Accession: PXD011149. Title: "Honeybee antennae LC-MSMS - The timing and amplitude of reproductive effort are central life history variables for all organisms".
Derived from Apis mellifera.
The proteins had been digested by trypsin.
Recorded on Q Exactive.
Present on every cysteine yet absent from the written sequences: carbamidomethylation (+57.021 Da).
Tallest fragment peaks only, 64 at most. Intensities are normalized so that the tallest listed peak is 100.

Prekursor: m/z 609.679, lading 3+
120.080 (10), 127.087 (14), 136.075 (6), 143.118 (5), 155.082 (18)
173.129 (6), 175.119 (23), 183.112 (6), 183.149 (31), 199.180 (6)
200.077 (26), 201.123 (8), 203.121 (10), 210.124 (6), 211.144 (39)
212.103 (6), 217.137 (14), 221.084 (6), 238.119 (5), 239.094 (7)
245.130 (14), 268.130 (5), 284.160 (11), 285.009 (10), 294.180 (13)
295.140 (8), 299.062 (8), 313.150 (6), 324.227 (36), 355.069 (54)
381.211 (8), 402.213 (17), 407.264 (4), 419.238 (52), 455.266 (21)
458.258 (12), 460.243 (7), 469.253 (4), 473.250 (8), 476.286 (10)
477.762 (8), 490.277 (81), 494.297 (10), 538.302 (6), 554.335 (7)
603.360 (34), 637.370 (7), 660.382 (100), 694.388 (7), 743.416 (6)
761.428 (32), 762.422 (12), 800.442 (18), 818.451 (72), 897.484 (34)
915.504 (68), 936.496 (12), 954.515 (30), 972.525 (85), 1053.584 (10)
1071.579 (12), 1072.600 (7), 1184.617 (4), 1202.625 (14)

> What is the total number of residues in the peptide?
18 residues long.

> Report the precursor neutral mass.
1826.015 Da, calculated as (m/z − 1.00728) × 3.

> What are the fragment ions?
660.382 [y(6)]; 972.525 [y(10)]; 490.277 [y(4)]; 818.451 [y(8)]; 915.504 [y(9)]; 419.238 [y(3)]; 211.144 [internal-PI]; 324.227 [internal-PII]; 603.360 [y(5)]; 761.428 [y(7)]; 183.149 [internal-PI-CO]; 954.515 [y(10)-H2O]; 175.119 [y(1)]; 455.266 [internal-PIIM]; 800.442 [y(8)-H2O]; 155.082 [internal-GP]; 402.213 [y(3)-NH3]; 1202.625 [y(12)]; 127.087 [internal-GP-CO]; 245.130 [internal-IM]; 217.137 [internal-IM-CO]; 458.258 [y(9)²⁺]; 284.160 [b(3)-H2O]; 494.297 [b(5)-H2O]; 120.080 [Imm-F]; 1053.584 [y(11)-H2O]; 477.762 [y(10)-H2O²⁺]; 201.123 [b(2)]; 473.250 [y(4)-NH3]; 554.335 [internal-PIIMV]; 210.124 [y(3)²⁺]; 212.103 [internal-GPG]; 183.112 [b(2)-H2O]; 313.150 [internal-GPGT]; 743.416 [y(7)-H2O]; 173.129 [a(2)]; 1184.617 [y(12)-H2O]

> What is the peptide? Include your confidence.
LSTPIIMVGPGTGIAPFR (prob. 0.99)